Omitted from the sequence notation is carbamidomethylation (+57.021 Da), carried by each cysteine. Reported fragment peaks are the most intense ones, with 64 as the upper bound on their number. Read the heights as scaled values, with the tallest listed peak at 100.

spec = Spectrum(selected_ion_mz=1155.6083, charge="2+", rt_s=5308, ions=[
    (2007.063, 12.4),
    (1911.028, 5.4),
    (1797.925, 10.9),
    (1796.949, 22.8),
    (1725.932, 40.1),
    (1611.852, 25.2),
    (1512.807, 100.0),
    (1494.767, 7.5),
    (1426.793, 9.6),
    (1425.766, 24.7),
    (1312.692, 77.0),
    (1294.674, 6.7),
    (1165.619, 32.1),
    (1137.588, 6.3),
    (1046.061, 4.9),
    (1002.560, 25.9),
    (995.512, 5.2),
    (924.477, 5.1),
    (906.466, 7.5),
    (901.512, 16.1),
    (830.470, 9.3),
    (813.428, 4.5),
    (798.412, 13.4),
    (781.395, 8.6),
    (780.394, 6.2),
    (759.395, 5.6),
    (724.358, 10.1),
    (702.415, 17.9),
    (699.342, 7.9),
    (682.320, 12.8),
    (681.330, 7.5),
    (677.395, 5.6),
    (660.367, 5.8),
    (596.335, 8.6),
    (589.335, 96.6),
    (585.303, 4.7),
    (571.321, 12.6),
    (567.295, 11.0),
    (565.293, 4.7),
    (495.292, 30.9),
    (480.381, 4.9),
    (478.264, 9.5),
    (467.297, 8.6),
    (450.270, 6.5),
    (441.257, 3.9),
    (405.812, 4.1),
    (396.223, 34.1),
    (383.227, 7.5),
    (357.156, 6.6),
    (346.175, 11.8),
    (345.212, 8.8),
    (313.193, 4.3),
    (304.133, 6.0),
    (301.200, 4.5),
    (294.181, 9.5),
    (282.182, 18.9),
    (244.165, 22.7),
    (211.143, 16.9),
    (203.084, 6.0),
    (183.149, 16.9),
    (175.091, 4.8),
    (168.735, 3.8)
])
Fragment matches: y2+ +PK = 244.165; y3+ +T = 345.212; y5+ +PF = 589.335; y6+ +L = 702.415; y7+ +Q = 830.470; y8+ +A = 901.512; y9+ +T = 1002.560; y10+ +Y = 1165.619; y11+ +F = 1312.692; y12+ +I = 1425.766; y13+ +S = 1512.807; y14+ +V = 1611.852; y15+ +N = 1725.932; y16+ +A = 1796.949; y18+ +PL = 2007.063; b2+ +MA = 203.084; b3+ +T = 304.133; b6+ +PLA = 585.303; b7+ +N = 699.342; b8+ +V = 798.412; y5-H2O+ = 571.321; y11-H2O+ = 1294.674; y19-NH3++ = 1046.061; b6-H2O+ = 567.295; b7-H2O+ = 681.330; b7-NH3+ = 682.320; b8-H2O+ = 780.394; b8-NH3+ = 781.395; a2+ = 175.091; int PL-CO = 183.149; int PL = 211.143; int PLA = 282.182; int PFT = 346.175; int ATPL = 383.227; int PLAN = 396.223; int PLANV = 495.292
Match: MATPLANVSIFYTAQLPFTPK, probability 99%
Modified residues: none | Elemental formula: C109H168N24O29S | Theoretical neutral mass: 2309.2130 Da | Error: -4.7 ppm | Explained intensity: 82% | Bond coverage: 16 of 20 | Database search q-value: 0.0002 | Source protein: Peptidase, M16 family (PBR_0432, D8DUF2) | Position in protein: 766-786 | Order not fixed by the main ion series: M1-A2, P4-L5, P17-F18, P20-K21

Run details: Sample from Segatella baroniae B14. Sample conditions: strain: B14; material: cells; medium: M2-B. Enzyme: trypsin. Peptides were fragmented with HCD and the spectra were recorded on Q Exactive HF.